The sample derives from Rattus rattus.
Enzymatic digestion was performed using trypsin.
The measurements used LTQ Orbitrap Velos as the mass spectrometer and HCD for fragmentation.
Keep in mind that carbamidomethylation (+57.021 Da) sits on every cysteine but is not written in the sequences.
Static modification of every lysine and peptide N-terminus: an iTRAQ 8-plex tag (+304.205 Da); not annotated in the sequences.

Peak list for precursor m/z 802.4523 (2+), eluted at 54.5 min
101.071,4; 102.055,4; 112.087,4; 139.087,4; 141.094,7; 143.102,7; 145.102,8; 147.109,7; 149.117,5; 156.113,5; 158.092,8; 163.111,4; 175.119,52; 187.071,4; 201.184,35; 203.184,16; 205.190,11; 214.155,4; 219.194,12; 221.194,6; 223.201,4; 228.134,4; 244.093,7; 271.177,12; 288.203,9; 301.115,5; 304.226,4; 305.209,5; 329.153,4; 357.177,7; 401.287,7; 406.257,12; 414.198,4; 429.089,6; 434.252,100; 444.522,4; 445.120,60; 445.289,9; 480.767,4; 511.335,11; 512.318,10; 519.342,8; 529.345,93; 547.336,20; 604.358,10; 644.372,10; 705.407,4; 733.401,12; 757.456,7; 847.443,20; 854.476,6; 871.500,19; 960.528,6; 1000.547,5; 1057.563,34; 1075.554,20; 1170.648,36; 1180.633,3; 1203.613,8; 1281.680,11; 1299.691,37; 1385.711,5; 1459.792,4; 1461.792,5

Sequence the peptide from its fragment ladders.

Neutral precursor mass: 1602.890 Da, from m/z 802.4523 at charge 2+.

With water plus a proton (19.018) as the starting point, the y ladder from the C-terminus reads:
y1 175.119: +156.101 = R
y2 288.203: +113.084 = L/I
y3 401.287: +113.084 = L/I
y4 529.345: +128.058 = Q
y5 644.372: +115.027 = D
y6 757.456: +113.084 = L/I
y7 871.500: +114.044 = N
y8 1000.547: +129.047 = E
y9 1057.563: +57.016 = G
y10 1170.648: +113.085 = L/I
From the end of the y ladder to the whole peptide (MH+): 433.25 = E with the terminal +304.21

From the N-terminus, the b series, with one proton (1.007) as its origin:
b1 434.252: +433.245 = E with the terminal +304.21
b2 547.336: +113.084 = L/I
b3 604.358: +57.022 = G
b4 733.401: +129.043 = E
b5 847.443: +114.042 = N
b6 960.528: +113.085 = L/I
b7 1075.554: +115.026 = D
b8 1203.613: +128.059 = Q
How far from the last b ion to MH+ minus water? 382.27 = a gap that this step does not resolve

The match is ELGENLDQILR (calculated mass 1602.888 Da). These steps cannot tell L from I.

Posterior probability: 99%
Peak annotations: b1 434.25, y4 529.35, y1 175.12, y10 1170.65, y9 1057.56, b2 547.34, b7 1075.55, b5 847.44, y7 871.50, a1 406.26, b4 733.40, y2-17 271.18, y4-18 511.34, y4-17 512.32, y5 644.37, b3 604.36, y2 288.20, y1-17 158.09, a2 519.34, b8 1203.61, internal-ENL 357.18, y3 401.29, internal-EN 244.09, y6 757.46, b6 960.53, y7-17 854.48, intact tag 305.21, y8 1000.55, internal-GEN 301.12, internal-NL 228.13, internal-LGEN 414.20, Imm-Q 101.07, internal-GE 187.07, Imm-R-17 112.09, Imm-E 102.06, a4 705.41